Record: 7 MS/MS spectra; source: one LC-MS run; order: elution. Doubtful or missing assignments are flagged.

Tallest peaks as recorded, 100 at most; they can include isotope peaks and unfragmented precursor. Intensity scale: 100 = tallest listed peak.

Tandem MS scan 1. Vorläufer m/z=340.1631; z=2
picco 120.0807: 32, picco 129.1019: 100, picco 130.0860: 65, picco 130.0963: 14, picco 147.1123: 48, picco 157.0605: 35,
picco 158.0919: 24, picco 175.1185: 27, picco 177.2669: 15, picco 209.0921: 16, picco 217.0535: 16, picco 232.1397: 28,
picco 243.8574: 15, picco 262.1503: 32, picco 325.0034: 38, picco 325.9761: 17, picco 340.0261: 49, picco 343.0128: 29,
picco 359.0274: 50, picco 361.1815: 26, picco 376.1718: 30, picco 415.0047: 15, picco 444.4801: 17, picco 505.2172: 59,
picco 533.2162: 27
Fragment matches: -
Rank 1: no reliable match

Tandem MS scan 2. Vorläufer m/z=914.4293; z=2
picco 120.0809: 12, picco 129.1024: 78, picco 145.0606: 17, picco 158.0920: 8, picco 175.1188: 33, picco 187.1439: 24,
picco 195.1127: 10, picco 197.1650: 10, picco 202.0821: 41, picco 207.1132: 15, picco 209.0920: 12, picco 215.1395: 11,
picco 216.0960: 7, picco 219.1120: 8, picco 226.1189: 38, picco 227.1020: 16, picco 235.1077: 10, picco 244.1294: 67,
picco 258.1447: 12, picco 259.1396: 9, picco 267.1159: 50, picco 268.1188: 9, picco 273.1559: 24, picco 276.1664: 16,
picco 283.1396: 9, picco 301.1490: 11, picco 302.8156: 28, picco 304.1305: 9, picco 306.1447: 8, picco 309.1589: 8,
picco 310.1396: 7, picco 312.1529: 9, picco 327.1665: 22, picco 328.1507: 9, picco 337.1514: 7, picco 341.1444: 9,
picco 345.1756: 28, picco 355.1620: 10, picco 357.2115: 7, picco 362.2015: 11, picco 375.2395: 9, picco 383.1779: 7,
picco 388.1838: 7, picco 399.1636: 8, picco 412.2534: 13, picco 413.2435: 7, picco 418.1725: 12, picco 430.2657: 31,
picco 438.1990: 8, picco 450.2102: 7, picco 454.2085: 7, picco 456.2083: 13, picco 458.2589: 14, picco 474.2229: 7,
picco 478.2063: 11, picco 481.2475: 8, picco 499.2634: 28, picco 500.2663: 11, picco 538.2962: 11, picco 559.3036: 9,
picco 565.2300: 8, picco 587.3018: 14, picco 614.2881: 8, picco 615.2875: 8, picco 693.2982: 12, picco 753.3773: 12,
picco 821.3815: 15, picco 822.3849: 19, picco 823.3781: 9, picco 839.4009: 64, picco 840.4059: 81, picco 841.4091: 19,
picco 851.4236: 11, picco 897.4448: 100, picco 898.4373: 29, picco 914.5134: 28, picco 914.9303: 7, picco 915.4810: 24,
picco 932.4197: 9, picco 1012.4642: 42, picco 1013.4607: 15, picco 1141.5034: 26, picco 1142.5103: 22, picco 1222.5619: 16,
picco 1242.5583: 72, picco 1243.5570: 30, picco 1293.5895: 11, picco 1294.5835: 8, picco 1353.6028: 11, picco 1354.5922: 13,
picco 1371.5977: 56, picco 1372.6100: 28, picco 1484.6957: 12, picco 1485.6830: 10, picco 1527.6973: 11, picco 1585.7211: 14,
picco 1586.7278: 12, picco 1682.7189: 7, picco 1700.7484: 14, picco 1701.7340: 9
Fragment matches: -
Rank 1: no reliable match

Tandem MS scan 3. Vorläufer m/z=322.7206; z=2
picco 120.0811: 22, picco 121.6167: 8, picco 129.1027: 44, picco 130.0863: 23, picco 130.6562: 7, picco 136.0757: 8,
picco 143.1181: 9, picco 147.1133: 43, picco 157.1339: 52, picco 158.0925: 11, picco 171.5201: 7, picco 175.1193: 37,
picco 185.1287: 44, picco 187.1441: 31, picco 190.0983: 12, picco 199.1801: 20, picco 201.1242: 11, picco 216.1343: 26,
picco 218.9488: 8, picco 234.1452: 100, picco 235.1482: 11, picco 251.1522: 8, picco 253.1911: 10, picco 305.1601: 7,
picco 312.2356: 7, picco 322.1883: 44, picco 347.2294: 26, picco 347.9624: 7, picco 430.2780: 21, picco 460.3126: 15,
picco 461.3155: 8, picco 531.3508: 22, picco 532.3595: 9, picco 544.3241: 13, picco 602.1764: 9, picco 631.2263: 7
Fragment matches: -
Rank 1: unassigned

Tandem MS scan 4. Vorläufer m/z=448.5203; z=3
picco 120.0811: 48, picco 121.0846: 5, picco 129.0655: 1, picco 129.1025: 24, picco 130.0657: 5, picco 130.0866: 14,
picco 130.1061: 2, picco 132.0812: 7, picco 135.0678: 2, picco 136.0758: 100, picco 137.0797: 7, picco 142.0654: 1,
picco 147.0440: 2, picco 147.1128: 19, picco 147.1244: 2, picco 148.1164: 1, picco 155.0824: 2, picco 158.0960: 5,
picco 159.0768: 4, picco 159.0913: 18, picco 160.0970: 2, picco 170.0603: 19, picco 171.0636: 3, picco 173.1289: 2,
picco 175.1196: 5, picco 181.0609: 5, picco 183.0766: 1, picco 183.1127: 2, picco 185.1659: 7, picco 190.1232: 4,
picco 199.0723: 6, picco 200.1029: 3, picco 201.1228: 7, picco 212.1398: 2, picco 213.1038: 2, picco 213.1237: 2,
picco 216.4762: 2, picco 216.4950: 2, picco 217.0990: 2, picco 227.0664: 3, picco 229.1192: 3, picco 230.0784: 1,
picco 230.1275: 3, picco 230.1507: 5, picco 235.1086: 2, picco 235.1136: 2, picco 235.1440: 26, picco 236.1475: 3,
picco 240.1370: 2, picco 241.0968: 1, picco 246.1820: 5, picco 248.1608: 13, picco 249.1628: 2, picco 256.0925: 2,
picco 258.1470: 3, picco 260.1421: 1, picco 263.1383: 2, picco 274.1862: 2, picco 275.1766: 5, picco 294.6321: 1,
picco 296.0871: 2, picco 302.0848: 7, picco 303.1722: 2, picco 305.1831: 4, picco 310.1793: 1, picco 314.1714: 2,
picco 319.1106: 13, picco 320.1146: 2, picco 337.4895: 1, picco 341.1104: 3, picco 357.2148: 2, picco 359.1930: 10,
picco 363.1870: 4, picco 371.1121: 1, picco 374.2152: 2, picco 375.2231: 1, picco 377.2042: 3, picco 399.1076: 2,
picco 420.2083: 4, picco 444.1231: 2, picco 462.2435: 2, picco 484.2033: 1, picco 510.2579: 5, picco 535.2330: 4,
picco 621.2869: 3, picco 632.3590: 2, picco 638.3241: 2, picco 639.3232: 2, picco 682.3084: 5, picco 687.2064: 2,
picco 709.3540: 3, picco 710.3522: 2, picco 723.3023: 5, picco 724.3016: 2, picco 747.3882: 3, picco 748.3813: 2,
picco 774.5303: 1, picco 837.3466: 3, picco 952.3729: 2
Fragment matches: -
Rank 1: no confident match

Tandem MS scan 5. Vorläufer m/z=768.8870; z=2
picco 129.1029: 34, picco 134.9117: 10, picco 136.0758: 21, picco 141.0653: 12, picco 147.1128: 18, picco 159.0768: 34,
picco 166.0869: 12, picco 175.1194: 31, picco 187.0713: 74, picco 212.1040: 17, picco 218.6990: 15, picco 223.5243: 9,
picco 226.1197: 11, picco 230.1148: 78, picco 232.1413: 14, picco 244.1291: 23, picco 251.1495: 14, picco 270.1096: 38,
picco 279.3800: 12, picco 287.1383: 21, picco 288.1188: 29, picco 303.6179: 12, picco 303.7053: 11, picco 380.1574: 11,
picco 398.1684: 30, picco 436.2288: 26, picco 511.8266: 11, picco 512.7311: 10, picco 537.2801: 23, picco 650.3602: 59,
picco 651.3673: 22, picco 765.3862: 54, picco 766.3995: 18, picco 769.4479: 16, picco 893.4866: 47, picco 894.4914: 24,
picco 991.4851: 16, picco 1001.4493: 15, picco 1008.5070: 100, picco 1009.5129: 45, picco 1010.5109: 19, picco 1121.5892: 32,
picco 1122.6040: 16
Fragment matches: -
Rank 1: unidentified

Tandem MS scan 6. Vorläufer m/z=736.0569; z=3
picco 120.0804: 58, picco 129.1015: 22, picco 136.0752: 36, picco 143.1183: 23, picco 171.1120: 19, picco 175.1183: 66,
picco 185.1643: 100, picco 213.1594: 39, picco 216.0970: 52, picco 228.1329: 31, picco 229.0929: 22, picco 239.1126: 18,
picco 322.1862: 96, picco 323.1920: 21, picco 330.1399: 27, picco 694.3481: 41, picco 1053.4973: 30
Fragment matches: 120.0804 = imm. F | 143.1183 = VA-CO internal | 171.1120 = VA internal | 175.1183 = y1 | 185.1643 = a2 | 213.1594 = b2 | 216.0970 = TN internal | 228.1329 = NL internal | 229.0929 = NN internal | 322.1862 = y2 | 323.1920 = y2 M+1 | 330.1399 = TNN internal | 694.3481 = y5 | 1053.4973 = y8
Rank 1: IVTNNLNVATLLMDKEDFR, fairly confident, 90%
Mods: none
Error: +1.1 ppm
Taxon: Proteus mirabilis
Order taken from the database: I1-V2, T3-L11, L12-D14, K15-D17

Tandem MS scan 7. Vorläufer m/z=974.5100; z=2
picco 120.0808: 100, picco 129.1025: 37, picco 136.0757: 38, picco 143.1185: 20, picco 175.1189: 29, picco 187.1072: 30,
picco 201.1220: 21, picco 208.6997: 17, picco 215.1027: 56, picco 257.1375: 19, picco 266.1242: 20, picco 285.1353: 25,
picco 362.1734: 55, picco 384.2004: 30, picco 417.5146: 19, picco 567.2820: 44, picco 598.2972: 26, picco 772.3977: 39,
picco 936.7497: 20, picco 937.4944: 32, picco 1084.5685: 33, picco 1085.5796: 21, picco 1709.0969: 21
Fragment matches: -
Rank 1: no peptide assigned

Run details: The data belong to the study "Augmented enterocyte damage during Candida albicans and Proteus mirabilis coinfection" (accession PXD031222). Species in the dataset: Candida albicans and Proteus mirabilis HI4320. The sample: strain: HI4320; medium: KBM cell culture medium; treatment: none (unconditioned medium); time: 5 h. Protease for the digest: trypsin. Measured on Q Exactive HF.